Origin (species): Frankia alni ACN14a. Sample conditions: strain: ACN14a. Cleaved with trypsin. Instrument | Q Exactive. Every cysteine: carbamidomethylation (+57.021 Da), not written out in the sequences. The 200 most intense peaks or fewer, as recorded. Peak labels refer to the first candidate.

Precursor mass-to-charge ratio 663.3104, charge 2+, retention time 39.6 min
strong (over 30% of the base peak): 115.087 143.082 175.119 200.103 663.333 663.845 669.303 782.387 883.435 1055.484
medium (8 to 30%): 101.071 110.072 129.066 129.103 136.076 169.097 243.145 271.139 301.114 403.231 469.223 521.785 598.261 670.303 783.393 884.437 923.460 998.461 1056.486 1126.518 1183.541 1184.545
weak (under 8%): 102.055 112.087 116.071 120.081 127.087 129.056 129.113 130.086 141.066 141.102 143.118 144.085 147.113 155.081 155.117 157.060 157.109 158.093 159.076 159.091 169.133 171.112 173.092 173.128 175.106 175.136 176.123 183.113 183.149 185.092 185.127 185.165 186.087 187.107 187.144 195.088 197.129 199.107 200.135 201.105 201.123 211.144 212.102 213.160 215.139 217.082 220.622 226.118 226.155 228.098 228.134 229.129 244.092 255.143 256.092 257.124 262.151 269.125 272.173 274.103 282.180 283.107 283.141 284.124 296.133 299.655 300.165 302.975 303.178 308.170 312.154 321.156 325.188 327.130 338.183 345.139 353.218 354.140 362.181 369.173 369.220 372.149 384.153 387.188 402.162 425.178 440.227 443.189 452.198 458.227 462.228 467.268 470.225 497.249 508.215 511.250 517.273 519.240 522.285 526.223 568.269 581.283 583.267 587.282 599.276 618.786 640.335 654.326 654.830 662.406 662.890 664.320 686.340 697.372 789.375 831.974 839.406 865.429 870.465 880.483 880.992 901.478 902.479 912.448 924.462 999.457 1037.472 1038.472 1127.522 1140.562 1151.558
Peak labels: 101.07 int. AG-28, 102.06 imm E, 112.09 imm R-17, 115.09 a(2), 129.07 int. AG, 129.11 imm R, 136.08 imm Y, 143.08 b(2), 144.09 b(2) 13C, 157.11 y(1)-18, 158.09 y(1)-17, 175.12 y(1), 176.12 y(1) 13C, 185.13 int. LA, 186.09 int. GAG, 187.14 int. TL-28, 197.13 int. TL-18, 200.10 b(3), 201.11 b(3) 13C, 215.14 int. TL, 217.08 int. DT, 243.15 a(4), 244.09 int. AGD, 256.09 int. GDT-18, 257.12 int. AGAG, 271.14 b(4), 274.10 int. GDT, 301.11 int. GAGD, 321.16 y(2)-17, 338.18 y(2), 345.14 int. AGDT, 387.19 int. GDTL, 425.18 b(6)-18, 443.19 b(6), 452.20 y(3)-17, 469.22 y(3), 470.23 y(3) 13C, 519.24 y(9)-18^2+, 526.22 b(7)-18, 583.27 y(11)-18^2+, 598.26 y(4), 618.79 y(12)-18^2+, 669.30 y(5), 670.30 y(5) 13C, 782.39 y(6), 783.39 y(6) 13C, 865.43 y(7)-18, 883.44 y(7), 884.44 y(7) 13C, 998.46 y(8), 999.46 y(8) 13C, 1037.47 y(9)-18, 1038.47 y(9)-18 13C, 1055.48 y(9), 1056.49 y(9) 13C, 1126.52 y(10), 1127.52 y(10) 13C, 1183.54 y(11), 1184.55 y(11) 13C
Peptide candidates:
1. AAGAGDTLAEMYR 0.99
Monoisotopic mass: 1324.6082 Da; Backbone bonds with an ion: 11 of 12; Protein: Phosphoenolpyruvate carboxylase (argE, Q0RT35); Organism: Frankia alni; Neutral mass: 1324.606 Da; Residues the ladder does not order: none